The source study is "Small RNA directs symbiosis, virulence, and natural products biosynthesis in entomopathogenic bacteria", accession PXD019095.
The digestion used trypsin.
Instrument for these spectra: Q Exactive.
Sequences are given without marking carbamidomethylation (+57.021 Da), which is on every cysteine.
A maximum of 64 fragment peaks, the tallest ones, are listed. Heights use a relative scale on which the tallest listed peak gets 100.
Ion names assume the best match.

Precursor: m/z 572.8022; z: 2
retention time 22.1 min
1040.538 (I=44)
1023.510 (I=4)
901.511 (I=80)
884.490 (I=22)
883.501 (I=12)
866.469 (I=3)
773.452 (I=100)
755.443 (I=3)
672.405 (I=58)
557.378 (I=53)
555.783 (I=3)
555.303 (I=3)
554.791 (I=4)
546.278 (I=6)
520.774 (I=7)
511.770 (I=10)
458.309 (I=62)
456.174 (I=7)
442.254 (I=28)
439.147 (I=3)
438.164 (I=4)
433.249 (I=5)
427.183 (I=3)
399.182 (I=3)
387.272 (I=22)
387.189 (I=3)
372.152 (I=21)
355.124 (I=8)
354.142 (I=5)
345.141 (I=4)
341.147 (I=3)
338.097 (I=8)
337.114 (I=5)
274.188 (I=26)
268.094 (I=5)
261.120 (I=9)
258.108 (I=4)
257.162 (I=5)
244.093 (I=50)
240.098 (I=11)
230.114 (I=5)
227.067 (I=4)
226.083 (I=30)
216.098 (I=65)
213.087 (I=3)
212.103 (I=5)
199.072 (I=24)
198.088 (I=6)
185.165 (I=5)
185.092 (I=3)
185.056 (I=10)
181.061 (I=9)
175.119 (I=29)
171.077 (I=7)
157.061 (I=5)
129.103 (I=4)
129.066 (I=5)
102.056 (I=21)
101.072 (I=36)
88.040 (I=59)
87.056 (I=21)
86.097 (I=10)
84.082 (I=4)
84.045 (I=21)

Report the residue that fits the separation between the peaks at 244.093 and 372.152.
The difference is 128.059, which corresponds to glutamine (Q), residue mass 128.059.

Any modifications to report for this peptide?
No.

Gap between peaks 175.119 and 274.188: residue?
gap=99.069; residue=valine (V); residue mass=99.068

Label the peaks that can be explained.
175.119 = y1 | 274.188 = y2 | 387.272 = y3 | 458.309 = y4 | 557.378 = y5 | 672.405 = y6 | 773.452 = y7 | 901.511 = y8 | 244.093 = b2 | 372.152 = b3 | 257.162 = y2-NH3 | 755.443 = y7-H2O | 883.501 = y8-H2O | 884.490 = y8-NH3 | 442.254 = y8-H2O(2+) | 226.083 = b2-H2O | 227.067 = b2-NH3 | 354.142 = b3-H2O | 355.124 = b3-NH3 | 456.174 = b4-NH3 | 87.056 = a1 | 216.098 = a2 | 212.103 = int. QT-H2O | 230.114 = int. QT | 240.098 = int. EQ-H2O | 258.108 = int. EQ | 345.141 = int. QTD | 387.189 = int. TDVA | 84.045 = imm(E-H2O) | 86.097 = imm(L/I) | 88.040 = imm(D) | 101.072 = imm(Q) | 102.056 = imm(E)

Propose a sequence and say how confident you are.
NEQTDVAIVR (prob. 0.99)

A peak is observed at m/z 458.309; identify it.
The ion y4 accounts for m/z 458.309: the last 4 residues (AIVR), charge 1+.

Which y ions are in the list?
y1, y2, y3, y4, y5, y6, y7 and y8.

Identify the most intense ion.
The ion y7 gives the peak at m/z 773.452; it corresponds to the last 7 residues (TDVAIVR), charge 1+.